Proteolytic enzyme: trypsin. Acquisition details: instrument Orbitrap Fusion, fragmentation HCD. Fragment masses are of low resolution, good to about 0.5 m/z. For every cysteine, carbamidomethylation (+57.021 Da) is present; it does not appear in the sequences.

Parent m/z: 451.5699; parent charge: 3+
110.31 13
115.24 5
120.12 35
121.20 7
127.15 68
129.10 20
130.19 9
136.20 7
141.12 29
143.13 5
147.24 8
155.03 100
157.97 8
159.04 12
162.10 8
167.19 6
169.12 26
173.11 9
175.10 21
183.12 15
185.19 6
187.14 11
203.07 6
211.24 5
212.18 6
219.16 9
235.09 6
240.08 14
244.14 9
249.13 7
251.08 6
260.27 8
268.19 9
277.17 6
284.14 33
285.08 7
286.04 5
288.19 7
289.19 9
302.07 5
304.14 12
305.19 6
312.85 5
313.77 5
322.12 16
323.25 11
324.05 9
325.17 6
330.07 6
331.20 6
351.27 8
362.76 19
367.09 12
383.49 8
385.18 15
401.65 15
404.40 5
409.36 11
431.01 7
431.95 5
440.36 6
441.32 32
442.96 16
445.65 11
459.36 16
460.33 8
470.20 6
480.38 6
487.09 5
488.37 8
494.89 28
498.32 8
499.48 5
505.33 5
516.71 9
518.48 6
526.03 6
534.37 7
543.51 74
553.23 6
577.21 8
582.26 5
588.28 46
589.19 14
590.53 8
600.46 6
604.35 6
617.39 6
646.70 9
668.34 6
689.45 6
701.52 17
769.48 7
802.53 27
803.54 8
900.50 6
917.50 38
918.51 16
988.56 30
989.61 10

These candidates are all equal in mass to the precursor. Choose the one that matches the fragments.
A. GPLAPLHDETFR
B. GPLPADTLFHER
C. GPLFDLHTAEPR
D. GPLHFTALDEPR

The peptide is GPLPADTLFHER (B). Matched fragment ions of the b and y series: 10 for A, 15 for B, 8 for C and 9 for D.

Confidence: confident
Annotation: 155.03 is b2+, 543.51 is y9++, 127.15 is a2+, 588.28 is y4+, 917.50 is y7+, 120.12 is imm. F, 441.32 is y3+, 988.56 is y8+, 494.89 is y8++, 802.53 is y6+, 175.10 is y1+, 362.76 is y9+++, 701.52 is y5+, 459.36 is y7++, 918.51 is y7+ isotope, 401.65 is y6++, 589.19 is y4+ isotope, 110.31 is imm. H, 304.14 is y2+, 445.65 is prec-H2O+++, 989.61 is y8+ isotope, 268.19 is b3+, 803.54 is y6+ isotope